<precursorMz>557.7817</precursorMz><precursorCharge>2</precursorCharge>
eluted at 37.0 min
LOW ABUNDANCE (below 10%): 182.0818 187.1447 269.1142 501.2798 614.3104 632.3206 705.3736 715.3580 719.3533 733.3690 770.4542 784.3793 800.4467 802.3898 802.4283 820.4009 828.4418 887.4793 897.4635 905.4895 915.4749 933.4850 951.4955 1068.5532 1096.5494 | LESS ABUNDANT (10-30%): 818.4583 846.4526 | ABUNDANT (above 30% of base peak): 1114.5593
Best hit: RSEKMTLSY
Conf.: 99%
PTMs: none
Error: +0.0 ppm
Protein match: Nuclear protein AMMECR1 (AMMECR1, Q9Y4X0)
Location: 298-306
Precursor neutral mass: 1113.549 Da
Peak annotations: {"182.0818": "y1", "269.1142": "y2", "501.2798": "b4", "632.3206": "b5", "733.3690": "b6", "846.4526": "b7", "933.4850": "b8", "614.3104": "b5-H2O", "715.3580": "b6-H2O", "828.4418": "b7-H2O", "915.4749": "b8-H2O", "705.3736": "a6", "818.4583": "a7", "905.4895": "a8", "1114.5593": "precursor"}

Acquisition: The sample analysed here came from Homo sapiens. Sample conditions: strain: HCT116; material: colon cancer cells. These are peptides measured without any protease digest. The measurements were made on Orbitrap Fusion Lumos.